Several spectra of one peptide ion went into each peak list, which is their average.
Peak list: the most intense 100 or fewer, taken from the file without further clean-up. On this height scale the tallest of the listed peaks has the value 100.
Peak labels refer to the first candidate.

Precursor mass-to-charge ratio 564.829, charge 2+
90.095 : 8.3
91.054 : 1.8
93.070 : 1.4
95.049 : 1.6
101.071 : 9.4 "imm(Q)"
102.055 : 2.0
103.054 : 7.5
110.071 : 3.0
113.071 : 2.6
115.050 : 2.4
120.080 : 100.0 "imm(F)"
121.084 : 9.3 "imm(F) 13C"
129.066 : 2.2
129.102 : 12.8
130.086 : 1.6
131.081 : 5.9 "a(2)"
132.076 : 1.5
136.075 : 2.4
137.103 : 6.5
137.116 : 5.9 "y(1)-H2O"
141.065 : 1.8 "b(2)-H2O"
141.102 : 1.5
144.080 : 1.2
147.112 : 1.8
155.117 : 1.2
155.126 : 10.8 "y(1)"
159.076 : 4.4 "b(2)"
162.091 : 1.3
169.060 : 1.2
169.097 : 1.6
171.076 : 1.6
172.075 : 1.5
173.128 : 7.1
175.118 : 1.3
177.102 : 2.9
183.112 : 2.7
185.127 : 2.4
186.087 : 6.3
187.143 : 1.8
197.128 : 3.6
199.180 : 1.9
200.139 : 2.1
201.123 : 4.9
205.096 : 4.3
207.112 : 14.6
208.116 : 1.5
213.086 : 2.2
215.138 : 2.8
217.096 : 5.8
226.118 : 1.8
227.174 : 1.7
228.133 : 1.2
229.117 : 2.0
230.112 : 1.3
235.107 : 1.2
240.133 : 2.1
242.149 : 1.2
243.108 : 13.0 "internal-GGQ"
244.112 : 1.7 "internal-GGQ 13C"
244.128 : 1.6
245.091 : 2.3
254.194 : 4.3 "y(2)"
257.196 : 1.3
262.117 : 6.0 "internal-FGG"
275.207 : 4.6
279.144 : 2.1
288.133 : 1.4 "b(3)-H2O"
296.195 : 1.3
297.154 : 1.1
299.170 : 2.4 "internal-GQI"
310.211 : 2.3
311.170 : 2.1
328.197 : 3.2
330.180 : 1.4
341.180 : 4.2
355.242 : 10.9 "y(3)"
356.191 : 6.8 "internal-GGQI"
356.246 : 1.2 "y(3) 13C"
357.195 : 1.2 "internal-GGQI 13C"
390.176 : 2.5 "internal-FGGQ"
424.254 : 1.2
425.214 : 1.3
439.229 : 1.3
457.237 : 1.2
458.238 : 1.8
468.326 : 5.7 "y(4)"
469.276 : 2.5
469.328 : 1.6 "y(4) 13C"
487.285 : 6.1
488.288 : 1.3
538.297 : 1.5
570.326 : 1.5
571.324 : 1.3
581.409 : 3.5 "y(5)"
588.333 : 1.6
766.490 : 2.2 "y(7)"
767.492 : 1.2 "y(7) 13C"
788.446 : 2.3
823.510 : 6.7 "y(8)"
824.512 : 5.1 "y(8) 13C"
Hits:
1) ASFGGQIITVK(+8.01) [99%]
Modified residues: a heavy SILAC label on K11; Molecular formula: C45[13C]6H85N11[15N]2O15; Monoisotopic mass: 1127.6430 Da; Explained intensity: 52%; Cleavages seen: 8 of 10

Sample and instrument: The sample was prepared from Escherichia coli. Fragmentation was done with HCD.